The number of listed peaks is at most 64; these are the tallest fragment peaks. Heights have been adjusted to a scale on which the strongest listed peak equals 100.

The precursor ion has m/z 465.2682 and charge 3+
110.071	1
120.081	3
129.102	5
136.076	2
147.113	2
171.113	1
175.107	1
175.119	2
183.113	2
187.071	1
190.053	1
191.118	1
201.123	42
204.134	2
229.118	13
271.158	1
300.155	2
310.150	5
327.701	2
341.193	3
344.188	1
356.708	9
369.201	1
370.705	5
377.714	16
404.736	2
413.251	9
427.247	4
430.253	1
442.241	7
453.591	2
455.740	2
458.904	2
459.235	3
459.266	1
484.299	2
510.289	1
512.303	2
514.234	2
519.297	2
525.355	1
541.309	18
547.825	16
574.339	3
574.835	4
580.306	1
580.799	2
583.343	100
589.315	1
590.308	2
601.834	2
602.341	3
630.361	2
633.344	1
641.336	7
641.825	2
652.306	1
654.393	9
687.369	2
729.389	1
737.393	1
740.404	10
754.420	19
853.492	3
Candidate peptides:
  DLAARNVLVTHGK (almost certain)
PTMs: none | Formula: C60H104N20O18 | Monoisotopic mass: 1392.7837 Da
Labelled peaks:
110.071	1 H immonium
120.081	3 ?
129.102	5 y(1)-H2O+
136.076	2 ?
147.113	2 y(1)+
171.113	1 ?
175.107	1 ?
175.119	2 ?
183.113	2 ?
187.071	1 ?
190.053	1 ?
191.118	1 ?
201.123	42 a(2)+
204.134	2 y(2)+
229.118	13 b(2)+
271.158	1 y(5)++
300.155	2 b(3)+
310.150	5 ?
327.701	2 y(6)++
341.193	3 y(3)+
344.188	1 ?
356.708	9 ?
369.201	1 ?
370.705	5 b(7)++
377.714	16 ?
404.736	2 ?
413.251	9 ?
427.247	4 b(8)++
430.253	1 ?
442.241	7 y(4)+
453.591	2 ?
455.740	2 ?
458.904	2 ?
459.235	3 ?
459.266	1 parent-H2O+++
484.299	2 ?
510.289	1 ?
512.303	2 y(9)++
514.234	2 ?
519.297	2 ?
525.355	1 ?
541.309	18 y(5)+
547.825	16 y(10)++
574.339	3 y(11)-H2O++
574.835	4 y(11)-NH3++
580.306	1 ?
580.799	2 ?
583.343	100 y(11)++
589.315	1 ?
590.308	2 ?
601.834	2 ?
602.341	3 ?
630.361	2 ?
633.344	1 ?
641.336	7 b(6)+
641.825	2 ?
652.306	1 ?
654.393	9 y(6)+
687.369	2 ?
729.389	1 ?
737.393	1 ?
740.404	10 b(7)+
754.420	19 ?
853.492	3 b(8)+

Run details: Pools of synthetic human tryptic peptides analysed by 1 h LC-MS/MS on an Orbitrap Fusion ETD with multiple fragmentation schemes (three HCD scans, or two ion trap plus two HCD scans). Conditions of this sample: run type: standard. For these spectra the fragmentation method was HCD. The peptides are synthetic standards.